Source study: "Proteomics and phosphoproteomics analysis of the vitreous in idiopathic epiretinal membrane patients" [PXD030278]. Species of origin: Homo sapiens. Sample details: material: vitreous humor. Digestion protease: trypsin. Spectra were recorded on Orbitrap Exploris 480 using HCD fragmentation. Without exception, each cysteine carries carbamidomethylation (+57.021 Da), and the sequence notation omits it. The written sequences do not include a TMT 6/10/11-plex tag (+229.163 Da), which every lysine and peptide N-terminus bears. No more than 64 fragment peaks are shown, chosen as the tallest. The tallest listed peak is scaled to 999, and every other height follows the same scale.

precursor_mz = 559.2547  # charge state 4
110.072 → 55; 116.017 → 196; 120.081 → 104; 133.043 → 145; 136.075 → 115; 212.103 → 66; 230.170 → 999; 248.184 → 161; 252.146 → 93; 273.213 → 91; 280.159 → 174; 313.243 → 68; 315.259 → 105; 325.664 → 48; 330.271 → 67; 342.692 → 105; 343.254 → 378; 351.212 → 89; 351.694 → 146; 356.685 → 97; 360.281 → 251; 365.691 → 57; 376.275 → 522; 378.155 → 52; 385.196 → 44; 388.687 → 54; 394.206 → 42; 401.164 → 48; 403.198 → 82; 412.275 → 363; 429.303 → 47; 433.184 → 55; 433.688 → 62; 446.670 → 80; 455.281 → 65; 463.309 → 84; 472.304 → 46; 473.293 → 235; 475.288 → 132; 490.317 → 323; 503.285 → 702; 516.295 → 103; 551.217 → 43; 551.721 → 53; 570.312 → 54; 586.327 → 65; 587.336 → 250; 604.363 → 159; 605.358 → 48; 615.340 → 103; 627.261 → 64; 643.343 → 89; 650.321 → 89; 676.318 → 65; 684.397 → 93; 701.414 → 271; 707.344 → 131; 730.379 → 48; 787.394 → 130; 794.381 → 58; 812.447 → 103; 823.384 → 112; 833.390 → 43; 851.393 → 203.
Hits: {"LCM(+15.99)GSGLNLCEPNNK and an iron(III) ion in place of three protons (+52.911 Da), position not fixed by the fragments": "90%"}
Protein match: Serotransferrin (TF, P02787) | Taxon: Homo sapiens
Labelled peaks:
mz,ion
230.170,intact tag
503.285,b2
376.275,y1
343.254,b1
490.317,y2
701.414,y4
587.336,y3-NH3
473.293,y2-NH3
851.393,b6
604.363,y3
133.043,Imm-C(cam)
475.288,a2
707.344,b4
787.394,b6-CH4SO
315.259,a1
684.397,y4-NH3
351.212,y4 2+
643.343,b4-CH4SO
650.321,b3
212.103,int PN
586.327,b3-CH4SO
627.261,y8-NH3 2+
433.688,y13 4+
794.381,b5
433.184,y5-H2O 2+
730.379,b5-CH4SO
833.390,b6-H2O